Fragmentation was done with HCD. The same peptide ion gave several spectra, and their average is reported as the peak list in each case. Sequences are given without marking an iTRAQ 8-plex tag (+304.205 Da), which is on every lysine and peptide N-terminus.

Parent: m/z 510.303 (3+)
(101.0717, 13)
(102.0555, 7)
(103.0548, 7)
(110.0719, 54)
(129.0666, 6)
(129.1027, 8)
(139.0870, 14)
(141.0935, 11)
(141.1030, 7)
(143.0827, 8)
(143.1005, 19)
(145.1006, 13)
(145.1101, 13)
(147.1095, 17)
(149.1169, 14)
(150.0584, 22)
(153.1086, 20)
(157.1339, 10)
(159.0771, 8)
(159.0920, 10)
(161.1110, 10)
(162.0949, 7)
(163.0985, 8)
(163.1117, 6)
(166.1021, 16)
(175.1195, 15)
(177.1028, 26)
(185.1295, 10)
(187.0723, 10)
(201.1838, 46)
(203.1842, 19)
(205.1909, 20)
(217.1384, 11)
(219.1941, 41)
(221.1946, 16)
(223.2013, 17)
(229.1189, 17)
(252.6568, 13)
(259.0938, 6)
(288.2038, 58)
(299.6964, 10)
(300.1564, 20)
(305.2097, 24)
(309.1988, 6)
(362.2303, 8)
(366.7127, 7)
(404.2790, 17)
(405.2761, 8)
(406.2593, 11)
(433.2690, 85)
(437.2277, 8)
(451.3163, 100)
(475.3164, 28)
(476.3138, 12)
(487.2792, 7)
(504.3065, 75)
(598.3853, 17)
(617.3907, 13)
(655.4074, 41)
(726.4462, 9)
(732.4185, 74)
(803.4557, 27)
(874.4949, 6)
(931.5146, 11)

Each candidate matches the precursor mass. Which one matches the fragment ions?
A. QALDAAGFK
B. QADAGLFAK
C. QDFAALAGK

Result: A, QALDAAGFK.

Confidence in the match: 99%
Ion assignments:
y1: 451.3163
y2: 598.3853
y2++: 299.6964
y3: 655.4074
y4: 726.4462
b1: 433.2690
b2: 504.3065
b3: 617.3907
b4: 732.4185
b5: 803.4557
b6: 874.4949
b7: 931.5146
b2-NH3: 487.2792
a1: 405.2761
a2: 476.3138
int. ALD: 300.1564
imm. Q: 101.0717
tag ion: 305.2097